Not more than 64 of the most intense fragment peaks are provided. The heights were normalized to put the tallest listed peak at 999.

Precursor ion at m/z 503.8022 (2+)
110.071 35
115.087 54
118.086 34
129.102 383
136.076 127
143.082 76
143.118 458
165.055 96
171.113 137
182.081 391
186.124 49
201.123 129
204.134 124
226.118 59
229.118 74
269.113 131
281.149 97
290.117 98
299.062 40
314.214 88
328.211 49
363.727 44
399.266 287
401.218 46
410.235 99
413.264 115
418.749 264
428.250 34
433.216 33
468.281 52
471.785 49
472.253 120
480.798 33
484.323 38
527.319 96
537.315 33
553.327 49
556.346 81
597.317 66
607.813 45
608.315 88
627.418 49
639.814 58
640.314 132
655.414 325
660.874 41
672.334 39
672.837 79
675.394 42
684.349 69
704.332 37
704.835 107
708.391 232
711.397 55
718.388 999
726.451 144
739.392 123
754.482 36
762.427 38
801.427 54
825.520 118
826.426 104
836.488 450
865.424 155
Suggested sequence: AVKGKIEVY, confident, 99%
Modified residues: none
Molecular formula: C47H79N11O13
Calculated monoisotopic mass: 1005.5859 Da
Precursor error: +3.9 ppm
Matched intensity: 35%
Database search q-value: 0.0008
Organism: Homo sapiens
What each peak is: [(143.12, "a2"), (836.49, "y7"), (182.08, "y1"), (418.75, "y7(2+)"), (708.39, "y6"), (726.45, "b7"), (171.11, "b2"), (136.08, "imm Y"), (825.52, "b8"), (413.26, "b8(2+)"), (410.24, "y7-NH3(2+)"), (281.15, "y2"), (468.28, "y8(2+)"), (363.73, "b7(2+)"), (484.32, "b5"), (428.25, "int GKIE")]
Probably mixed in: AAM[+15.9949]PRPVSY (2+), giving b2 143.08, y2 269.11, b3 290.12, y6 718.39, b7 739.39, b8 826.43, y7 865.42

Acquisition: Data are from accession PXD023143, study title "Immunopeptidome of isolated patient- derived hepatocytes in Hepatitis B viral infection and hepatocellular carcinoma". Source species: Homo sapiens. Undigested sample; no protease applied. Tandem mass spectra were obtained on Orbitrap Fusion Lumos by means of HCD fragmentation.